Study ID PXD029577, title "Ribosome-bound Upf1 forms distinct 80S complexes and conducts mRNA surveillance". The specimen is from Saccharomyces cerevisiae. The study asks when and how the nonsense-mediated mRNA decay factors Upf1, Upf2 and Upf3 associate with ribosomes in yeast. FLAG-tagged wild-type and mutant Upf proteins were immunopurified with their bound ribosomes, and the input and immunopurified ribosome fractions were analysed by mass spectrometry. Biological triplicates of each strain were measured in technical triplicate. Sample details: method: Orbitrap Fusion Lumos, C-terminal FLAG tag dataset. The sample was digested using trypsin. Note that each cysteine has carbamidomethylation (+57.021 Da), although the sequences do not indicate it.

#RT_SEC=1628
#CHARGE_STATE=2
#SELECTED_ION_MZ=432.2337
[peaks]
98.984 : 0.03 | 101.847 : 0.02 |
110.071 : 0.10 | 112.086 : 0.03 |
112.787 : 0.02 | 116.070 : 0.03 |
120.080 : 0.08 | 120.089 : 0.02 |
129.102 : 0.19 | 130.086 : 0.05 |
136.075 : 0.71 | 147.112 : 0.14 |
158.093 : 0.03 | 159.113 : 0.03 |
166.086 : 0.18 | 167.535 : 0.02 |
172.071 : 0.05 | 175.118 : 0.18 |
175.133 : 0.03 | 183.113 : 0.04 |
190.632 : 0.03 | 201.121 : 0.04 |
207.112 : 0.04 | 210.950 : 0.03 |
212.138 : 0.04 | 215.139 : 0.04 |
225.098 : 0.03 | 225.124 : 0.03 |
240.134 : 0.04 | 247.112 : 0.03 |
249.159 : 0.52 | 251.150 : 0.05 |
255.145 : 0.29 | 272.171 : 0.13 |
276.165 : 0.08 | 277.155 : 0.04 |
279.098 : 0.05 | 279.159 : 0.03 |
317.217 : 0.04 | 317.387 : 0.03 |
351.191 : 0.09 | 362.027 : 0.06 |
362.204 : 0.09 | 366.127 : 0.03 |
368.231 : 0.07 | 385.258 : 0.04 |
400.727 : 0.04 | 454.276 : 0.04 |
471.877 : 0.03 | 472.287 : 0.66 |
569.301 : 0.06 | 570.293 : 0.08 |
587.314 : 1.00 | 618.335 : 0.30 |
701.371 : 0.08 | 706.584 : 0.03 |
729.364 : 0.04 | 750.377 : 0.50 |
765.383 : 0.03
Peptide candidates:
- LYDSLPR (99%)
Explained intensity: 65% | Organism: Saccharomyces cerevisiae | Order taken from the database: none
Peaks accounted for: immonium R-NH3 (112.086) | immonium Y (136.075) | y1-NH3 (158.093) | y1 (175.118) | a2 (249.159) | y2-NH3 (255.145) | y2 (272.171) | b2 (277.155) | internal-YD (279.098) | internal-YDS (366.127) | y3-NH3 (368.231) | y3 (385.258) | y4-H2O (454.276) | y4 (472.287) | y5-H2O (569.301) | y5-NH3 (570.293) | y5 (587.314) | y6 (750.377)